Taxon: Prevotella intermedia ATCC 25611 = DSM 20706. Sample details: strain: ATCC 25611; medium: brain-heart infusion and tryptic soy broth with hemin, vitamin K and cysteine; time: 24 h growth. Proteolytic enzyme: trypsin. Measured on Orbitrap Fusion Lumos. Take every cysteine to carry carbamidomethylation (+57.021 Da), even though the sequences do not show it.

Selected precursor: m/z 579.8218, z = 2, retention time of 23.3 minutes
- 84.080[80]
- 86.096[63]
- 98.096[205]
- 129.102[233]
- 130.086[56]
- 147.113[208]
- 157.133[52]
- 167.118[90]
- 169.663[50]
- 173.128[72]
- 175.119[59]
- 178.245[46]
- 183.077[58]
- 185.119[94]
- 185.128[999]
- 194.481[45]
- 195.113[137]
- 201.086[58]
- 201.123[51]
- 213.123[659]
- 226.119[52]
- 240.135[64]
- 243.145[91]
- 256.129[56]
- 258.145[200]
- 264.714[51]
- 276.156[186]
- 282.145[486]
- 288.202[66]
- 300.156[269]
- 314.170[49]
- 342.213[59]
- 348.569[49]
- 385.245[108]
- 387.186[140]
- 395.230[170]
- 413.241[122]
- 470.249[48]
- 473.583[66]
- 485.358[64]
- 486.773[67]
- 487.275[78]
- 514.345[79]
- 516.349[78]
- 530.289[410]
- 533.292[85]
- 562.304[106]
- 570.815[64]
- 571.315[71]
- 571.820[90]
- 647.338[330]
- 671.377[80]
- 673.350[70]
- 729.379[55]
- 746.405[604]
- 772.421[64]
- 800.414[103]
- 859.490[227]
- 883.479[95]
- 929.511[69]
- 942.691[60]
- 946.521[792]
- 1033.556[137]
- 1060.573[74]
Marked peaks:
147.113	y1
276.156	y2
533.292	y4
647.338	y5
746.405	y6
859.490	y7
946.521	y8
1033.556	y9
213.123	b2
300.156	b3
413.241	b4
129.102	y1-H2O
130.086	y1-NH3
258.145	y2-H2O
387.186	y3-H2O
729.379	y6-NH3
195.113	b2-H2O
282.145	b3-H2O
395.230	b4-H2O
98.096	a1
185.128	a2
385.245	a4
570.815	precursor-H2O^2
571.315	precursor-NH3^2
173.128	int SI-CO
201.123	int SI
243.145	int NK
342.213	int VNK
84.080	immonium K-NH3
86.096	immonium L/I
571.820	precursor-NH3^2 13C
Likeliest peptide: (+26)-VSSIVNKEEK
ID confidence: 85%
Calculated mass: 1157.6292 Da
Bonds covered: 8 of 9